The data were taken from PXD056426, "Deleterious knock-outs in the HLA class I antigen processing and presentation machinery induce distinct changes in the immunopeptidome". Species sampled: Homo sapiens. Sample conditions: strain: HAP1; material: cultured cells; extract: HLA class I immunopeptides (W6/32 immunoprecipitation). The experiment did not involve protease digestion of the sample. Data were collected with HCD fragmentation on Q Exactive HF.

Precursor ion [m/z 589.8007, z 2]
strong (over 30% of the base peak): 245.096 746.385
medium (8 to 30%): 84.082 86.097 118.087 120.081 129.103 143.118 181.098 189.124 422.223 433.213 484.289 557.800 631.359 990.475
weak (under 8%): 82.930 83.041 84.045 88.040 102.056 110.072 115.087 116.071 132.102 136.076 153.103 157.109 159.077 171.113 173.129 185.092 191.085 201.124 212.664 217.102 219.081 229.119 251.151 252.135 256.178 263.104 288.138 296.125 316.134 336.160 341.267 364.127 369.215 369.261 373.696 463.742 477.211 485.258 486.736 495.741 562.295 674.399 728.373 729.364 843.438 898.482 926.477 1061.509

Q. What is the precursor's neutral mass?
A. M = (m/z − 1.00728) × 2 = 1177.587 Da.

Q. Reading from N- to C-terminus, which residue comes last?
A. V (valine).

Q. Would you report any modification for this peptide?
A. Modified: yes (oxidation on M8).

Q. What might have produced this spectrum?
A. RVLDFDPM[Oxidation]AV [99%]

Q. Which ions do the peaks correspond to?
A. [(746.385, "b6"), (245.096, "internal PM[Oxidation]"), (422.223, "b7++"), (189.124, "y2"), (484.289, "b4"), (86.097, "imm. L/I"), (118.087, "y1"), (120.081, "imm. F"), (433.213, "y4"), (557.800, "prec-CH4SO++"), (990.475, "b8"), (631.359, "b5"), (316.134, "internal PM[Oxidation]A"), (369.215, "y4-CH4SO"), (373.696, "b6++"), (926.477, "b8-CH4SO"), (843.438, "b7"), (369.261, "b3"), (495.741, "b8++"), (336.160, "y3"), (263.104, "internal DF"), (201.124, "internal LD-CO"), (729.364, "b6-NH3"), (88.040, "imm. D"), (219.081, "internal M[Oxidation]A"), (728.373, "b6-H2O"), (217.102, "internal PM[Oxidation]-CO"), (1061.509, "b9"), (171.113, "y2-H2O"), (229.119, "internal LD"), (486.736, "b8-H2O++"), (256.178, "b2"), (191.085, "internal M[Oxidation]A-CO"), (341.267, "a3")]

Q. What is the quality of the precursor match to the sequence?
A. From the calculated m/z, 589.7973, an error of +5.7 ppm follows.

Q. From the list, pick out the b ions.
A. b2, b3, b4, b5, b6, b7, b8 and b9.